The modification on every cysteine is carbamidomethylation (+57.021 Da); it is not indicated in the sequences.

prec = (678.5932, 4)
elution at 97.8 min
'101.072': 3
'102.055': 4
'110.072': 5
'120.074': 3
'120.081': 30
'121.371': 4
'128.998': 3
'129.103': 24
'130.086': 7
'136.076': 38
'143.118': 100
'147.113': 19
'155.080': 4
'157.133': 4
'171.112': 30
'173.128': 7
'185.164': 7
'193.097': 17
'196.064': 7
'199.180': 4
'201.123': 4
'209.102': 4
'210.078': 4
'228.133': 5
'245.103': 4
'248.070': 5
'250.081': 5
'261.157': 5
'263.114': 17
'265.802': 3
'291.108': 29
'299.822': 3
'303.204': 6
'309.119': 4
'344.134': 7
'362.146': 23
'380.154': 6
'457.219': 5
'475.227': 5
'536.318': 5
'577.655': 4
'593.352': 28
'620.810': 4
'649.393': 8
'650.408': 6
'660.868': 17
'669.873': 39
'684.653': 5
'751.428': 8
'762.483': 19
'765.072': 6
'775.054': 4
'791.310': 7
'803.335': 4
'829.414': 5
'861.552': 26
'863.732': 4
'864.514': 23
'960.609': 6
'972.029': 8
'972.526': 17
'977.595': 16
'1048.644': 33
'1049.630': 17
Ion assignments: 147.11 y1 +K; 536.32 y4 +FNK; 649.39 y5 +I; 762.48 y6 +L; 861.55 y7 +V; 960.61 y8 +V; 972.03 y17(2+); 171.11 b2 +AV; 228.13 b3 +G; 791.31 b14(2+); 129.10 y1-H2O; 130.09 y1-NH3; 143.12 a2; 102.06 immonium E; 120.08 immonium F; 136.08 immonium Y; 972.53 y17(2+)+i
Peptide: AVGYSCMPNNKDEDGLVVLIFNKK (confidence 0.90)
Mods: only the fixed ones
Calculated mass: 2710.3459 Da
Mass error: -0.8 ppm
Intensity explained: 45%
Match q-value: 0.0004
Species: Mus musculus

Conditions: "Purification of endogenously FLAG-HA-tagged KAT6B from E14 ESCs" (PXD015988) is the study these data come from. This one is from Mus musculus. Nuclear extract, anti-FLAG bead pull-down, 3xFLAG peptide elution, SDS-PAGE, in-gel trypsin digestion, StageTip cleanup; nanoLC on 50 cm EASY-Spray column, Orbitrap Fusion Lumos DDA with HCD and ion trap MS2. Sample details: strain: E14 embryonic stem cells; material: nuclear extract; genotype: endogenous N-terminal FLAG-HA-tagged Kat6b; treatment: FLAG affinity purification, bait KAT6B; extract: anti-FLAG pull-down eluate, in-gel trypsin digest. Enzyme used for proteolysis: trypsin. Peptides were fragmented with HCD and the spectra were recorded on Orbitrap Fusion Lumos.